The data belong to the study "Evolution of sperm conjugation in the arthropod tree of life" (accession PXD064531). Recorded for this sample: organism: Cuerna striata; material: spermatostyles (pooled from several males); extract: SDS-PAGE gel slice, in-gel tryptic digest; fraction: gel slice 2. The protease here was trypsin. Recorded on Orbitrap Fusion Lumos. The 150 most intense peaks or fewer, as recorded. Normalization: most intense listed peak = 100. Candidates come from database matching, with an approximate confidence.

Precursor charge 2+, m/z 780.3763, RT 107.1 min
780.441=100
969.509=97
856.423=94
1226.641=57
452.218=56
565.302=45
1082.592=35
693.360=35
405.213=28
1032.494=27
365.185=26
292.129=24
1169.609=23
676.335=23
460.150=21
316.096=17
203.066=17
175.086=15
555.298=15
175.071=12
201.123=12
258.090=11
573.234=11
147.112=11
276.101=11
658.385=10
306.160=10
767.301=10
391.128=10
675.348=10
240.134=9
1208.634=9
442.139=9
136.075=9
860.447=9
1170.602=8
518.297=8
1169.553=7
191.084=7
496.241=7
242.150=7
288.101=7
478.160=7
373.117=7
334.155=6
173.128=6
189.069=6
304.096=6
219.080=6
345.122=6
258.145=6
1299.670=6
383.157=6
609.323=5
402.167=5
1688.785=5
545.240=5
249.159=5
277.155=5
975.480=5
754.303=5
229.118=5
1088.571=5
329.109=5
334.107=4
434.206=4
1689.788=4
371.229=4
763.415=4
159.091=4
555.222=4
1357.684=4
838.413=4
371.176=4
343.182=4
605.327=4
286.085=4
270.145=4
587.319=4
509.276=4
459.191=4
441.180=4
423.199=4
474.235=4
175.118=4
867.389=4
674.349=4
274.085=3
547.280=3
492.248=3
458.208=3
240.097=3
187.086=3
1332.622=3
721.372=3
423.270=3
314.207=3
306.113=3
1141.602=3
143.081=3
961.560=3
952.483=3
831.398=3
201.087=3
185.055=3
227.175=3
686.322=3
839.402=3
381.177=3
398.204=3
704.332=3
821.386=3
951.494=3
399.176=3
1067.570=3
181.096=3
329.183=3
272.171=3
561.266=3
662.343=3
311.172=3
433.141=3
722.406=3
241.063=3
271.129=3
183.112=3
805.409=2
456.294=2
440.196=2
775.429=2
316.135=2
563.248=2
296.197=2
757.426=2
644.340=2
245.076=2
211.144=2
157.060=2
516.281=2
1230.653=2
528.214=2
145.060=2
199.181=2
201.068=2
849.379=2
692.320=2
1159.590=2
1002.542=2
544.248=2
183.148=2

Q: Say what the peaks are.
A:
147.112,y1
365.185,y3
452.218,y4
565.302,y5
693.360,y6
856.423,y7
969.509,y8
1082.592,y9
1226.641,y11
1357.684,y12
203.066,b2
334.107,b3
391.128,b4
478.160,b5
704.332,b7
867.389,b8
434.206,y4-H2O
675.348,y6-H2O
676.335,y6-NH3
838.413,y7-H2O
839.402,y7-NH3
951.494,y8-H2O
952.483,y8-NH3
1208.634,y11-H2O
185.055,b2-H2O
316.096,b3-H2O
373.117,b4-H2O
460.150,b5-H2O
573.234,b6-H2O
686.322,b7-H2O
849.379,b8-H2O
175.071,a2
306.113,a3
145.060,internal GS
173.128,internal SI-CO
183.112,internal SI-H2O
189.069,internal MG
191.084,internal SM-CO
199.181,internal IL-CO
201.068,internal SM-H2O
201.123,internal SI
219.080,internal SM
227.175,internal IL
240.134,internal GSI-H2O
242.150,internal QL
249.159,internal LY-CO
258.090,internal SMG-H2O
258.145,internal GSI
276.101,internal SMG
277.155,internal LY
292.129,internal YQ
296.197,internal SIL-H2O
311.172,internal QLS-H2O
314.207,internal SIL
329.183,internal QLS
371.229,internal GSIL
405.213,internal LYQ
492.248,internal YQLS
518.297,internal ILYQ
136.075,imm Y

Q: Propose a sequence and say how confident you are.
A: DSMGSILYQLSSMK, probability 99%
Likely interfering peptide: FWEVISDEHGIDPTGTYHGDSDLQLER (4+, m/z 779.86): y1 175.118, b2 334.155, y5 658.385, y7 860.447, y8 975.480, y9 1032.494, y10 1169.553, y11 1332.622, y15 1688.785